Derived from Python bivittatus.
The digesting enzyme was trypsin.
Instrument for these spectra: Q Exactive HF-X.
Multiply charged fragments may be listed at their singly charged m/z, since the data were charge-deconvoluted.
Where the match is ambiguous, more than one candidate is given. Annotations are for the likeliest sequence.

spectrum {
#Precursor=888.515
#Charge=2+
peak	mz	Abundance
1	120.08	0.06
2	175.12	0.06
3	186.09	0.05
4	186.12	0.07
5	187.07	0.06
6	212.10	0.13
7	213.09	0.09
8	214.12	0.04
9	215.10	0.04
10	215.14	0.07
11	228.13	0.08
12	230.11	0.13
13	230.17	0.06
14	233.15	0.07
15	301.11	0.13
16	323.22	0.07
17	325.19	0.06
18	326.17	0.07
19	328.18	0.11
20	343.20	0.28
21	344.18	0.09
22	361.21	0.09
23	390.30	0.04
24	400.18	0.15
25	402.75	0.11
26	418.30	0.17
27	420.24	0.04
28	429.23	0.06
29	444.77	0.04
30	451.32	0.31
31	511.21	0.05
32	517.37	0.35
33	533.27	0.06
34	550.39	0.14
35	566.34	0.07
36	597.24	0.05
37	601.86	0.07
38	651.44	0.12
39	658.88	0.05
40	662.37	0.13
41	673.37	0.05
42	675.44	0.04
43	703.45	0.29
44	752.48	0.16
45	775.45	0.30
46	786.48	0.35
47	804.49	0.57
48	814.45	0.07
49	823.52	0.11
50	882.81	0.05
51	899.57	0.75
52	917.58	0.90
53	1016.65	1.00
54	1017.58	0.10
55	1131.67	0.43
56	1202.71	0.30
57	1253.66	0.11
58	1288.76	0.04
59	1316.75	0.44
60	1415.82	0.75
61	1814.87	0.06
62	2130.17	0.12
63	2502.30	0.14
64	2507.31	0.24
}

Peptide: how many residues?
A total of 13 residues.

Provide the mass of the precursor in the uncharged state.
A neutral mass of 1775.015 Da follows from (m/z − 1.00728) × 2.

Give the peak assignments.
233.15 = y2 +TL, 361.21 = y3 +Q, 418.30 = b1 +(tmtpro)-L, 517.37 = b2 +V, 703.45 = b3 +W, 804.49 = b4 +T, 917.58 = b5 +L, 1016.65 = b6 +V, 1131.67 = b7 +D, 1202.71 = b8 +A, 1316.75 = b9 +N, 1415.82 = b10 +V, 215.14 = y2-H2O, 343.20 = y3-H2O, 344.18 = y3-NH3, 786.48 = b4-H2O, 899.57 = b5-H2O, 390.30 = a1, 675.44 = a3, 1288.76 = a9, 186.09 = int AN, 186.12 = int NV-CO, 187.07 = int DA, 212.10 = int QT-H2O, 214.12 = int NV, 215.10 = int VD, 228.13 = int VQ, 230.11 = int QT, 301.11 = int DAN, 400.18 = int VDAN, 429.23 = int TLVD

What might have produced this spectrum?
(tmtpro)-LVWTLVDANVQTL (almost certain, 99%)

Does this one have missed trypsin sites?
It has none.

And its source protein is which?
Titin (TTN, A0A9F5I8Y1), residues 21976 to 21988.